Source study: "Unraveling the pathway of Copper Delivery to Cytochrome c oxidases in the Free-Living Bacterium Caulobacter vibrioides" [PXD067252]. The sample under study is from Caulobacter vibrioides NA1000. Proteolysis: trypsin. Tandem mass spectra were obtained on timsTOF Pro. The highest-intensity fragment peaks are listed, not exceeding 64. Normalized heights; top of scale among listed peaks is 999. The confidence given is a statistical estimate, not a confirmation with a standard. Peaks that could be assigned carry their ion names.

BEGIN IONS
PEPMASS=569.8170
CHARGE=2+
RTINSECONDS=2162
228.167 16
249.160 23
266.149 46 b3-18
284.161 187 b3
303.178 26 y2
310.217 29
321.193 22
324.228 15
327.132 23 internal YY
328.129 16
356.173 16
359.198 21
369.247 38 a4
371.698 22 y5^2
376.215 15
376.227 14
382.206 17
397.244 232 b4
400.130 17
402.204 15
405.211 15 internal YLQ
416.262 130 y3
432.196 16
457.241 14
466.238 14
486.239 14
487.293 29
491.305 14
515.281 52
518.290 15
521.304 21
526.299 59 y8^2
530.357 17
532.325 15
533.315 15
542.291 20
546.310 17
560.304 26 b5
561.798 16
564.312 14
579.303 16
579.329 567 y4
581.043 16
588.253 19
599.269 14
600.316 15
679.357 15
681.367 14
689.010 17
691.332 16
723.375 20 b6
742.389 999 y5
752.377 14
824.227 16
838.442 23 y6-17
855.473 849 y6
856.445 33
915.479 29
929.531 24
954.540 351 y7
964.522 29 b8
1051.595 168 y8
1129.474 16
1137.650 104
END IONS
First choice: SPVLYYLQR
Est. probability: 0.99
Modifications: none; Calculated monoisotopic mass: 1137.6182 Da; Matched intensity: 81%; Cleavages seen: 8 of 8; Neutral mass: 1137.619 Da; Order not fixed by the main ion series: none